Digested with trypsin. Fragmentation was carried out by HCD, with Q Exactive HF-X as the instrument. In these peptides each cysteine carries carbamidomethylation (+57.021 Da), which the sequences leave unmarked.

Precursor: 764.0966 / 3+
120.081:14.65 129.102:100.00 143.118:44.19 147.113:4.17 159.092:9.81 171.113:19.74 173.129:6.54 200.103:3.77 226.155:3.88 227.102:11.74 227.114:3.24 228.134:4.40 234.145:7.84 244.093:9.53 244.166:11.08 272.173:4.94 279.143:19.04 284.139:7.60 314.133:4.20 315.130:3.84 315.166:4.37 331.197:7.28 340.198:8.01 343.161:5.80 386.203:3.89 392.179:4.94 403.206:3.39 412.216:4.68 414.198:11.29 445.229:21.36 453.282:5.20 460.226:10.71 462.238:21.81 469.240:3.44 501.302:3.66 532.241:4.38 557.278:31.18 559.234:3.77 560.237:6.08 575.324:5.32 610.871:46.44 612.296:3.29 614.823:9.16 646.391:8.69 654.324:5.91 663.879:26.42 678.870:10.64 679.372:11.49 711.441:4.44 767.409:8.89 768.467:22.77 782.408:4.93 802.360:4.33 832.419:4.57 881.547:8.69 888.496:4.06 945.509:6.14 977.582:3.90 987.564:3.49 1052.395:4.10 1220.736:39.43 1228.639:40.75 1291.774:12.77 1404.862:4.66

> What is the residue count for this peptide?
Residue count: 24.

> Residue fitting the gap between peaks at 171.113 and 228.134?
The observed gap, 57.021, agrees with the residue mass of glycine (G), 57.021.

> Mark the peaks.
- 129.102: y1-H2O+
- 610.871: y11++
- 143.118: a2+
- 1220.736: y11+
- 768.467: y8+
- 171.113: b2+
- 1291.774: y12+
- 414.198: b5+
- 244.166: y2+
- 244.093: int(GGE)
- 646.391: y12++
- 881.547: y9+
- 331.197: y3+
- 343.161: int(VGGE)
- 453.282: int(PK(gg)I)
- 1404.862: y13+
- 711.441: y7+
- 228.134: b3+
- 315.166: int(VGAS)
- 147.113: y1+
- 386.203: a5+
- 226.155: y2-H2O+
- 501.302: y5+

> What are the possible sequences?
AVGGEVGASSALAPK(gg)IGPLGLSPK, probability 99%

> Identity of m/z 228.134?
The peak at m/z 228.134 is b3+: the first 3 residues (AVG), charge 1+.